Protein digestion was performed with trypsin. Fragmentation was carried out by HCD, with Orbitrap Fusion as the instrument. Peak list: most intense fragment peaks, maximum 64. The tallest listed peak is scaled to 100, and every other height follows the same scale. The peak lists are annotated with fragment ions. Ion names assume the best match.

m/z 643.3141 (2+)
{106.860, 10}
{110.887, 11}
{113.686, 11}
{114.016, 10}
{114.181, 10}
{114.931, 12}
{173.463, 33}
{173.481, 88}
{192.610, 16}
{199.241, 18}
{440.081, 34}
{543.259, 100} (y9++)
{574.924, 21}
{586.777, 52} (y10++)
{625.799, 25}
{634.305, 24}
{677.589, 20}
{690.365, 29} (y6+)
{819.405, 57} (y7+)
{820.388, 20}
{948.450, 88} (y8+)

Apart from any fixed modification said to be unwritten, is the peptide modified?
Modifications to report: none.

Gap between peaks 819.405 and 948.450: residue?
The observed gap, 129.045, agrees with the residue mass of glutamate (E), 129.043.

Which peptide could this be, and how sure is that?
1. LSHEEVADMVR [99%]

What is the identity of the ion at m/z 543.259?
Peak at m/z 543.259, assigned y9++: the last 9 residues (HEEVADMVR), charge 2+.

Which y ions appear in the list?
y6, y7, y8, y9 and y10.

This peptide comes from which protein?
Calmodulin Cam1 (cam1, B6K825), residues 118 to 128.